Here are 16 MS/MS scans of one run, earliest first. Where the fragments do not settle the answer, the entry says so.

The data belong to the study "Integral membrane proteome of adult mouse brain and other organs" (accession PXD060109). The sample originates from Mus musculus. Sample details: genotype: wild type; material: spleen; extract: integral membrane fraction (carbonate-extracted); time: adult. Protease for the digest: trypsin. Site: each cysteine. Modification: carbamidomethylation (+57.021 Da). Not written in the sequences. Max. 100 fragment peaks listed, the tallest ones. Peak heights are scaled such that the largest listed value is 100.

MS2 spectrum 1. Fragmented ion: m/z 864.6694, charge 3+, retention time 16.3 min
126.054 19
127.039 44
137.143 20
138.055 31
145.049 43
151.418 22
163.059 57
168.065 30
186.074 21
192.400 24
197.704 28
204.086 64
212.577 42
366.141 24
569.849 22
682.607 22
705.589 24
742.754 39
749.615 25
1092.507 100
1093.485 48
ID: no reliable match

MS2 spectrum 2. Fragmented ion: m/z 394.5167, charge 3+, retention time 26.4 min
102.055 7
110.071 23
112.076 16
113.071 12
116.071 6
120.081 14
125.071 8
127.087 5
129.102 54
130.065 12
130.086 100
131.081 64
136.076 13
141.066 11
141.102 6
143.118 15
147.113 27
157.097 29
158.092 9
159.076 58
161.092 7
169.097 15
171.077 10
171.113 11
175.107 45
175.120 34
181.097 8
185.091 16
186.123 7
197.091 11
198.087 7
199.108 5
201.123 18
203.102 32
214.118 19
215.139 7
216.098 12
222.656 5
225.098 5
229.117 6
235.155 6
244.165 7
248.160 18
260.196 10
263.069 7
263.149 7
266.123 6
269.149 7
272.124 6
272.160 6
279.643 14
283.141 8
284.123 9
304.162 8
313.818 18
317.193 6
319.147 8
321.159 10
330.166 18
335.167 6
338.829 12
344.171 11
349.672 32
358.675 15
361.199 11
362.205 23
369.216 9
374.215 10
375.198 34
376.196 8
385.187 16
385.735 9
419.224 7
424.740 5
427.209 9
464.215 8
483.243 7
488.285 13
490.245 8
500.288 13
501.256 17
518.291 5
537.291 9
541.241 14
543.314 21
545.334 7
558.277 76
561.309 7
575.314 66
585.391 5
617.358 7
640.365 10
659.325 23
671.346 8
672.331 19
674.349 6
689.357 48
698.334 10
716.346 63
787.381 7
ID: no confident match

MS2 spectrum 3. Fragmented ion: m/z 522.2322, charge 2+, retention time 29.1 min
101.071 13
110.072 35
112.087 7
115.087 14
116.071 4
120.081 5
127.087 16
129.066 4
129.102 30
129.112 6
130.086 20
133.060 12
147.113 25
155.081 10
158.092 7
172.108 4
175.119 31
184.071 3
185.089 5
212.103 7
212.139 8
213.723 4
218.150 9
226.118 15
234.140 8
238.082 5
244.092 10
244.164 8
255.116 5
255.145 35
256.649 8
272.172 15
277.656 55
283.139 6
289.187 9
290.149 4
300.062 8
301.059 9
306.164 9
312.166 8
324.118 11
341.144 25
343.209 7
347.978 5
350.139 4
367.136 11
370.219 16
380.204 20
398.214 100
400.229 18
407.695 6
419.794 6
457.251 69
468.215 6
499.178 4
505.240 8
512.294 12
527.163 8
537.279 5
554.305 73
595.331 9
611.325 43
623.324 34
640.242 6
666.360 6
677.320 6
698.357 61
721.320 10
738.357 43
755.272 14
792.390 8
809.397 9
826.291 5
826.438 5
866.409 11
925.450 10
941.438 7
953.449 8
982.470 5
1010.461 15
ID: unassigned
A peptide near this m/z would explain some peaks: RGPSPQDQSGPGGAPR, 3+, precursor 521.93. Ions: 175.119 (y1) | 272.172 (y2) | 343.209 (y3) | 398.214 (b4) | 400.229 (y4) | 457.251 (y5) | 554.305 (y6) | 611.325 (y7) | 623.324 (b6) | 698.357 (y8) | 738.357 (b7) | 866.409 (b8) | 941.438 (y10) | 953.449 (b9) | 1010.461 (b10)

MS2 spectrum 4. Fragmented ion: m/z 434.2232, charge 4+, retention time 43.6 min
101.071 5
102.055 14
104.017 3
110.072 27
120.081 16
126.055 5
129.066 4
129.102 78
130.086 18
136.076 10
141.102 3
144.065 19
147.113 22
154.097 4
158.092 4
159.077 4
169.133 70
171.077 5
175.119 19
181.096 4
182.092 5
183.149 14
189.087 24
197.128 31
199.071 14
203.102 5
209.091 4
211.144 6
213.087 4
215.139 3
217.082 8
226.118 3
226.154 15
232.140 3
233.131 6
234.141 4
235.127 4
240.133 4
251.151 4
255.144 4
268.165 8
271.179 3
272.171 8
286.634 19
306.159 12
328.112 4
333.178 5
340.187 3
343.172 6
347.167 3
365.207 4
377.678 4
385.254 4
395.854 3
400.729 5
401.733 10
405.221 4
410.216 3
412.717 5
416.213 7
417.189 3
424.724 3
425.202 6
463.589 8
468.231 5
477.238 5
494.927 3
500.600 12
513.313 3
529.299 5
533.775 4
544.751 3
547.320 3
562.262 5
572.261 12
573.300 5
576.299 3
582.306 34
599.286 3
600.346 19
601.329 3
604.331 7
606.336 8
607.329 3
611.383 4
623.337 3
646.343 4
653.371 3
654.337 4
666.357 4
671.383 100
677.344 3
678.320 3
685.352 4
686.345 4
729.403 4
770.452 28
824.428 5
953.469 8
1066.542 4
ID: unassigned

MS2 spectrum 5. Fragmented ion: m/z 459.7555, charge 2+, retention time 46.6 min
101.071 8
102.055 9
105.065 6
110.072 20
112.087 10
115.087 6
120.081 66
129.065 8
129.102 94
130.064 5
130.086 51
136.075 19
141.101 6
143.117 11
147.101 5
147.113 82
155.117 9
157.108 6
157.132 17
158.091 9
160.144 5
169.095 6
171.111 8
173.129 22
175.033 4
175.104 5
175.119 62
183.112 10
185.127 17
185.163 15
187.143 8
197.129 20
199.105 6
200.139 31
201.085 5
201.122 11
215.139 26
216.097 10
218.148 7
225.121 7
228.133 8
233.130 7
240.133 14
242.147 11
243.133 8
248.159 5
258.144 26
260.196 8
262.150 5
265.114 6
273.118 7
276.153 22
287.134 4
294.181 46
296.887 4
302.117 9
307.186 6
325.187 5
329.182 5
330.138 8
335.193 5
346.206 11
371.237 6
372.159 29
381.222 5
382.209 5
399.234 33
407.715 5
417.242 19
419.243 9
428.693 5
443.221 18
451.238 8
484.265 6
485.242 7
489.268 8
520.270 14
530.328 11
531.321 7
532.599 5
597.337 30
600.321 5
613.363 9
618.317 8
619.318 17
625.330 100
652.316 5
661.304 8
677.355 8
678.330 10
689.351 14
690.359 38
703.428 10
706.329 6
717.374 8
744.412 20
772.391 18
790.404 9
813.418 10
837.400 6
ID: not identified

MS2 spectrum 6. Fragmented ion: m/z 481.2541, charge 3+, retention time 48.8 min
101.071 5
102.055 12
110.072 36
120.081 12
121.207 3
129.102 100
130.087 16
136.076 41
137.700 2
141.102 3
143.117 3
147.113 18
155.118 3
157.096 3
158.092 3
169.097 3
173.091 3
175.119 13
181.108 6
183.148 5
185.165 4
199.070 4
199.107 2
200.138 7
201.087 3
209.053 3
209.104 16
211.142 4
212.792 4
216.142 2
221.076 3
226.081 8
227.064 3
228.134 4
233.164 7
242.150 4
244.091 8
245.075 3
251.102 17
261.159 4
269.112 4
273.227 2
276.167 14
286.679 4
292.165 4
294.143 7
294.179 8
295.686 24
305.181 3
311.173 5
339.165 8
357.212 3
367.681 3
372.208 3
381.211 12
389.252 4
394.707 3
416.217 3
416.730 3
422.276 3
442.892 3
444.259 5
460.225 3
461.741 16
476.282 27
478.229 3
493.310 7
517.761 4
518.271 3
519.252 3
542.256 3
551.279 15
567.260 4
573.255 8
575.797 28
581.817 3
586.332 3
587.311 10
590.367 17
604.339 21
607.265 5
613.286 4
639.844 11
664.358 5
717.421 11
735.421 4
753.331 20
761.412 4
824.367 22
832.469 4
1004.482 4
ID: YKLDCRTSLSAK
ID confidence: 0.90
Next best: none close
Annotation: 129.102 (y1-H2O) | 136.076 (immonium Y) | 575.797 (y10(2+)) | 147.113 (y1) | 461.741 (y8(2+)) | 130.087 (y1-NH3) | 639.844 (y11(2+)) | 200.138 (y2-H2O) | 292.165 (b2) | 519.252 (y9(2+)) | 460.225 (b7-H2O(2+)) | 305.181 (y3)

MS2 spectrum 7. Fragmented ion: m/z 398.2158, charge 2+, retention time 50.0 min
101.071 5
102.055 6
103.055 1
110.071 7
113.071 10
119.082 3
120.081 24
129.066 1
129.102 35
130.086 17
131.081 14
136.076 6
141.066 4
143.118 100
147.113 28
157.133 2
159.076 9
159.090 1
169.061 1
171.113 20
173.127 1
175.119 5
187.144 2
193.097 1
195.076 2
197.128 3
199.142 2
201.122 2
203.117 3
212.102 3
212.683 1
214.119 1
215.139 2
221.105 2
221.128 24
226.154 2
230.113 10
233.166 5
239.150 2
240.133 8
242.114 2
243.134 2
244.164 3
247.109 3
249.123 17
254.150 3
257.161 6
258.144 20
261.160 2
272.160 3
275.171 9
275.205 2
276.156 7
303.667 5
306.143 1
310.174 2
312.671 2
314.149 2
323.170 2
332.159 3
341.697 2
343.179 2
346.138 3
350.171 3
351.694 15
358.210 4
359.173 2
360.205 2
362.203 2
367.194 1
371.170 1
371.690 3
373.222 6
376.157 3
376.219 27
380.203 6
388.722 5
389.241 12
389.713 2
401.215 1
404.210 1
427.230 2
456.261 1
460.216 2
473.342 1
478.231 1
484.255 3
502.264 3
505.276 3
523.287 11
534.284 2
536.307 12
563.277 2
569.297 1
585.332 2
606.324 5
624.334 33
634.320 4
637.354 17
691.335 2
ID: GTTFLEK
ID confidence: 0.85
Next best: none close
Annotation: 129.102 (y1-H2O) | 147.113 (y1) | 120.081 (immonium F) | 258.144 (y2-H2O) | 130.086 (y1-NH3) | 637.354 (y5) | 131.081 (a2) | 536.307 (y4) | 389.241 (y3) | 159.076 (b2) | 276.156 (y2) | 102.055 (immonium E) | 141.066 (b2-H2O) | 332.159 (internal TTF-H2O) | 502.264 (b5-H2O) | 350.171 (internal TTF) | 242.114 (b3-H2O) | 310.174 (y5-H2O(2+))

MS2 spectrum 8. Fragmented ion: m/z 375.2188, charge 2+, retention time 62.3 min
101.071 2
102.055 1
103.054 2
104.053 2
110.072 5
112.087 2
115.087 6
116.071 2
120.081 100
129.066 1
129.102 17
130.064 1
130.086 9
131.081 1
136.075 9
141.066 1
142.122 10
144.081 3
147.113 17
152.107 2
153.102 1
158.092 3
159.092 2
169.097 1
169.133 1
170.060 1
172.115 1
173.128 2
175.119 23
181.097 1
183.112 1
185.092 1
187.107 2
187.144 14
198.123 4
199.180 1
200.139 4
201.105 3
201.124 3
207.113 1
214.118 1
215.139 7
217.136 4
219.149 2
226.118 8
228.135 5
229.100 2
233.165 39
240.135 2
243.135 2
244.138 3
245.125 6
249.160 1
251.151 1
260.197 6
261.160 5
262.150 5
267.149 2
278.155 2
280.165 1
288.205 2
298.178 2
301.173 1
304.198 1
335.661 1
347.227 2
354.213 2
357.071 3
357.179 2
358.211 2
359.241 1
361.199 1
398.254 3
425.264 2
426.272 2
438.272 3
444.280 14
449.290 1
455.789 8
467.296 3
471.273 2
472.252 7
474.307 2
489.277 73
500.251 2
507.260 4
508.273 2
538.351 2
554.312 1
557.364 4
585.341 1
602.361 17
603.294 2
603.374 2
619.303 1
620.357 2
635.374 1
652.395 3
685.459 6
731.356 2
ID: no confident match

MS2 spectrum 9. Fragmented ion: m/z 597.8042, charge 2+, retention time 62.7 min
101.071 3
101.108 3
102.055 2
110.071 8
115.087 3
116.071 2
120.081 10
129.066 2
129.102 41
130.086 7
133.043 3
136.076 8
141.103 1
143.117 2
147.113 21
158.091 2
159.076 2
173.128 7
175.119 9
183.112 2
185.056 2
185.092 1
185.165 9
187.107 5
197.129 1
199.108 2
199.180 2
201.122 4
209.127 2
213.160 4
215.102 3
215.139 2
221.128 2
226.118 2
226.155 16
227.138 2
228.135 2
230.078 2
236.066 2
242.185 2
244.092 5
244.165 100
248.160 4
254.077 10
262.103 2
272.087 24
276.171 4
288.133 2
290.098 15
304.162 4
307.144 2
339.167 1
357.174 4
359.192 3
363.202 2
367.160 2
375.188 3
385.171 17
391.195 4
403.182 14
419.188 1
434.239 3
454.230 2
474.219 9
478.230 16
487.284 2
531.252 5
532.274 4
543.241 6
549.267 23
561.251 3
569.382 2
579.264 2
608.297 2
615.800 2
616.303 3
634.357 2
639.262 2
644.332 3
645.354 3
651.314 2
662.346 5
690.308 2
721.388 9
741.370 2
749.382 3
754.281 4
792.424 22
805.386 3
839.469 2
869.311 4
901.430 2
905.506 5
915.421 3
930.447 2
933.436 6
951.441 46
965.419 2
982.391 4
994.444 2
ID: AVSTSSM[Oxidation]GTLPK
ID confidence: 0.30
Next best: none close
Annotation: 244.165 (y2) | 951.441 (b10) | 129.102 (y1-H2O) | 147.113 (y1) | 226.155 (y2-H2O) | 130.086 (y1-NH3) | 933.436 (b10-H2O) | 662.346 (y6) | 749.382 (y7) | 101.108 (immonium K) | 359.192 (b4) | 375.188 (internal VSTS) | 143.117 (a2) | 227.138 (y2-NH3)
Likely also present: DNCCILDER, 2+, precursor 597.75. Ions: 175.119 (y1) | 230.078 (b2) | 304.162 (y2) | 419.188 (y3) | 532.274 (y4) | 645.354 (y5) | 805.386 (y6) | 965.419 (y7)

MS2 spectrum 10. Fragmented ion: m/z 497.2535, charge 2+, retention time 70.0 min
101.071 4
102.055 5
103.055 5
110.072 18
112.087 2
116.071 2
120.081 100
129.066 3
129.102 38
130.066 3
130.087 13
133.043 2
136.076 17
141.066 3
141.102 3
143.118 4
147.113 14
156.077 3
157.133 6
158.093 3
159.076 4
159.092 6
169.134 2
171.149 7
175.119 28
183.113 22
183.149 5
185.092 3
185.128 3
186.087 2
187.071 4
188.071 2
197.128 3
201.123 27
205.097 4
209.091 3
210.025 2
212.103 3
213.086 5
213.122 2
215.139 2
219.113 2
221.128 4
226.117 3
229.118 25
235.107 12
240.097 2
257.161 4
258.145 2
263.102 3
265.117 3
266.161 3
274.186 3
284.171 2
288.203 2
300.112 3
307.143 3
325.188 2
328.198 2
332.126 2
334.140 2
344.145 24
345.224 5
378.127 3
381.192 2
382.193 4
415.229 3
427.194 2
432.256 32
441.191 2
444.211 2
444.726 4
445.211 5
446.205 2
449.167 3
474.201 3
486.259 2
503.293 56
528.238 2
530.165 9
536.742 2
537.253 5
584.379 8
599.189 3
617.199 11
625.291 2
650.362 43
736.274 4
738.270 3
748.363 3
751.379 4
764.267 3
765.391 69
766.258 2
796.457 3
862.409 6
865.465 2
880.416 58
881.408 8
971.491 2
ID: no confident match

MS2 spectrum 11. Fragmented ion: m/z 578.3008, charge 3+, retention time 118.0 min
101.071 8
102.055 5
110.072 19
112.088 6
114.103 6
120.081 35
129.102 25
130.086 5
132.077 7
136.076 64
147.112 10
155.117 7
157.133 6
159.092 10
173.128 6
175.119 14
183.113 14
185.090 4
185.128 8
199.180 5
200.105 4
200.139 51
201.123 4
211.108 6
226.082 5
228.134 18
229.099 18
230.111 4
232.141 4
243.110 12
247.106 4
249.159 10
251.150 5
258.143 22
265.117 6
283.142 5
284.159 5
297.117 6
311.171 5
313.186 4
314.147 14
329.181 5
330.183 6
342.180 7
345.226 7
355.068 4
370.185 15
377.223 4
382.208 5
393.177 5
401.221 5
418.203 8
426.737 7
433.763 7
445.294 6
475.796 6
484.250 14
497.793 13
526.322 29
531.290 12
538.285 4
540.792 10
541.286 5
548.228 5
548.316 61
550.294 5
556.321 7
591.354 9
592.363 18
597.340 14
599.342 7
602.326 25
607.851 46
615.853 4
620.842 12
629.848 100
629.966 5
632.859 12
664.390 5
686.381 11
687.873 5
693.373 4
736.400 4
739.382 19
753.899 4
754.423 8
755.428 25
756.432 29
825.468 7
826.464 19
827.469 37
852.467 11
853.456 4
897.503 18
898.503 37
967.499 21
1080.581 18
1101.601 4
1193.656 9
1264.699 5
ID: no confident match

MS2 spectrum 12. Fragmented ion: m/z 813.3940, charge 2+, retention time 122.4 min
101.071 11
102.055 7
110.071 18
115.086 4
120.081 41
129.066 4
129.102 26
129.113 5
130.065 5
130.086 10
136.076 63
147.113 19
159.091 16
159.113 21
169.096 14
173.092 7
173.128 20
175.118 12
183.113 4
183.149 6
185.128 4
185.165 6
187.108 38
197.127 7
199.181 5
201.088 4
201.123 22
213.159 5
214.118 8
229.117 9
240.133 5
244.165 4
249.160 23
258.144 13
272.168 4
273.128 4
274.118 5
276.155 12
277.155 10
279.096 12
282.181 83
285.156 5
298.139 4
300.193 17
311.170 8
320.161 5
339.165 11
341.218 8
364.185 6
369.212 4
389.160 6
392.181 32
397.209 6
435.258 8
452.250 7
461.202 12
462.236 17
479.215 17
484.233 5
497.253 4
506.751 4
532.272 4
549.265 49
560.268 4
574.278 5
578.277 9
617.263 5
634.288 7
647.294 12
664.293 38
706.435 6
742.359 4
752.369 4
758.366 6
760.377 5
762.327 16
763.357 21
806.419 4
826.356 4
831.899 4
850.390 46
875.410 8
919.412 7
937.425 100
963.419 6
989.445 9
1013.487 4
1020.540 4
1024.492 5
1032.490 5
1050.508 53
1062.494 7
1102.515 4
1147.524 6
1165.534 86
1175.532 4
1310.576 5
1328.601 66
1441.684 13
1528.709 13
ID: unknown

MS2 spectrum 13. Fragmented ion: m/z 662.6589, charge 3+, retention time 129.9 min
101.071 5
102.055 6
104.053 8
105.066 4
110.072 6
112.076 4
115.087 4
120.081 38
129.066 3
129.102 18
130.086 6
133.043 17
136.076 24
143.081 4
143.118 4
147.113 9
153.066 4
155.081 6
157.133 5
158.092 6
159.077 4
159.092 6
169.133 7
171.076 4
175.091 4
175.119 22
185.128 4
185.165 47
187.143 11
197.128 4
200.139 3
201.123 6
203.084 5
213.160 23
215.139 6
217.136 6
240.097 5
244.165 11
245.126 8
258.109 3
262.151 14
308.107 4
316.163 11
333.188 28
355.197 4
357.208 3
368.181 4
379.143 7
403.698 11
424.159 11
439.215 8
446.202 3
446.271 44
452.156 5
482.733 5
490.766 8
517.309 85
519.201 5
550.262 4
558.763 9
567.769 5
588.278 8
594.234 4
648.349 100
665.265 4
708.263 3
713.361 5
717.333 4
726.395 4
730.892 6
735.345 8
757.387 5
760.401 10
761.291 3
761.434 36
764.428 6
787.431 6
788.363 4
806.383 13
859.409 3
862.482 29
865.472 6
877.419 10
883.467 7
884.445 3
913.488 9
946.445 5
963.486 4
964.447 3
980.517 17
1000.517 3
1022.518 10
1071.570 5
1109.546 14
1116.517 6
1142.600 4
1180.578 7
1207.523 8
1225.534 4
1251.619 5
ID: LVGSACFAASCTLMALASR
ID confidence: 0.99
Next best: none close
Annotation: 648.349 (y6) | 517.309 (y5) | 185.165 (a2) | 446.271 (y4) | 120.081 (immonium F) | 761.434 (y7) | 862.482 (y8) | 333.188 (y3) | 213.160 (b2) | 175.119 (y1) | 133.043 (immonium C(cam)) | 262.151 (y2) | 1109.546 (y10) | 806.383 (b8) | 316.163 (y3-NH3) | 187.143 (internal TL-CO) | 877.419 (b9) | 1022.518 (y9) | 735.345 (b7) | 245.126 (y2-NH3) | 588.278 (b6) | 104.053 (immonium M) | 1207.523 (b12-H2O) | 379.143 (internal ACF) | 1180.578 (y11) | 158.092 (y1-NH3) | 215.139 (internal TL) | 946.445 (b10-H2O) | 203.084 (internal MA) | 1251.619 (y12) | 157.133 (internal AL-CO) | 185.128 (internal AL) | 175.091 (internal MA-CO) | 115.087 (internal AA-CO) | 1225.534 (b12) | 143.081 (internal AA) | 159.077 (internal SA) | 197.128 (internal TL-H2O) | 308.107 (internal CF) | 717.333 (b7-H2O) | 964.447 (b10) | 357.208 (b4) | 859.409 (b9-H2O)

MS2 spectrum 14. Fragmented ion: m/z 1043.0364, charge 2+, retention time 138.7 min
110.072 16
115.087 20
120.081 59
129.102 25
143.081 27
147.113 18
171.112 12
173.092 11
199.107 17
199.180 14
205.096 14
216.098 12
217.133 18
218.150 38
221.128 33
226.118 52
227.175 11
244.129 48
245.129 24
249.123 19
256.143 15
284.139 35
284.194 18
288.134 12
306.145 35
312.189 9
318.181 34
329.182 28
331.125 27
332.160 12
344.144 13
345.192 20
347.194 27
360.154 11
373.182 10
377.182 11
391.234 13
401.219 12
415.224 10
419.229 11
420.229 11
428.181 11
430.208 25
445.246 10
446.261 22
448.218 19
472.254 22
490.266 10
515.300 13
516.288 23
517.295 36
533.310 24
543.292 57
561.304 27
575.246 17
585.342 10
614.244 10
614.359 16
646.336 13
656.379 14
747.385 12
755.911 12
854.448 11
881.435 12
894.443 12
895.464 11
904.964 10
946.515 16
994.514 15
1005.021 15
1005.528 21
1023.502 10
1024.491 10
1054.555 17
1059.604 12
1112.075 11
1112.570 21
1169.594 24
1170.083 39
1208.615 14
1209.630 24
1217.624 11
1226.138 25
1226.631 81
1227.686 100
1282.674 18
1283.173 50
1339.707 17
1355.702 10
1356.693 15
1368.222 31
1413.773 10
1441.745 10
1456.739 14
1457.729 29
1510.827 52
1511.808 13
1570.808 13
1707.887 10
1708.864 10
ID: SQDPFPWPALANTLETVAK
ID confidence: 0.98
Next best: none close
Annotation: 1227.686 (y12) | 120.081 (immonium F) | 1510.827 (y14) | 218.150 (y2) | 331.125 (b3) | 129.102 (y1-H2O) | 147.113 (y1) | 575.246 (b5) | 946.515 (y9) | 755.911 (y14(2+)) | 216.098 (b2) | 1059.604 (y10) | 428.181 (b4) | 1413.773 (y13)
Likely also present: AATFGLILDDVSLTHLTFGKEFTEAVEAK, 3+, precursor 1041.88. Ions: 143.081 (b2) | 244.129 (b3) | 347.194 (y3) | 446.261 (y4) | 448.218 (b5) | 517.295 (y5) | 561.304 (b6) | 646.336 (y6) | 747.385 (y7) | 1023.502 (y9) | 1208.615 (y11) | 1456.739 (y13)

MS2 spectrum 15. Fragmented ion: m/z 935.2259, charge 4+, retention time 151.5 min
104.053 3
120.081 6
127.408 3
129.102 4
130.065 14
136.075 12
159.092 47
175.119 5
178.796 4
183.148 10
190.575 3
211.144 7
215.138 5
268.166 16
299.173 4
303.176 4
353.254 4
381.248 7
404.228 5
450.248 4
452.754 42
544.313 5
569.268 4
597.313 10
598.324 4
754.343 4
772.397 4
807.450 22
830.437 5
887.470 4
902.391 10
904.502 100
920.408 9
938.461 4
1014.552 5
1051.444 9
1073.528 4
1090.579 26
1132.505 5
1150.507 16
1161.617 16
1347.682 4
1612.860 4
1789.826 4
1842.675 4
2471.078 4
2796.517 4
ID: ELGGFTEDAMVPLGLYTGQLALNWAWPPIFFGAR
ID confidence: 0.90
Next best: none close
Annotation: 904.502 (y8) | 159.092 (immonium W) | 452.754 (y8(2+)) | 1090.579 (y9) | 807.450 (y7) | 268.166 (internal PLG) | 1150.507 (b11) | 1161.617 (y10) | 136.075 (immonium Y) | 597.313 (y5) | 183.148 (internal PL-CO) | 902.391 (b9-H2O) | 920.408 (b9) | 1051.444 (b10) | 381.248 (internal PLGL) | 211.144 (internal PL) | 120.081 (immonium F) | 1132.505 (b11-H2O) | 215.138 (a2) | 175.119 (y1) | 404.228 (y7(2+)) | 544.313 (internal PLGLY) | 887.470 (y8-NH3) | 1347.682 (y11) | 450.248 (y4) | 303.176 (y3) | 299.173 (internal GQL) | 104.053 (immonium M)

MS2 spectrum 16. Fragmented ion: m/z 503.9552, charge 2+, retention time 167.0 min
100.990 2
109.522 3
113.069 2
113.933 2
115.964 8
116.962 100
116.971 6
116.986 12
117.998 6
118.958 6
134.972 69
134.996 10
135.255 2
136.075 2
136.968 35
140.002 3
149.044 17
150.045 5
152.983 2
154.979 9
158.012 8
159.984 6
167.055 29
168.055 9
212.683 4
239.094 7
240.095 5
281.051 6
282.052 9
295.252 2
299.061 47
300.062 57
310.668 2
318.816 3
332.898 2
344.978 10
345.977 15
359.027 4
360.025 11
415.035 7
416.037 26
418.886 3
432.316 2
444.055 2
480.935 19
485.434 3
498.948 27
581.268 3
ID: unidentified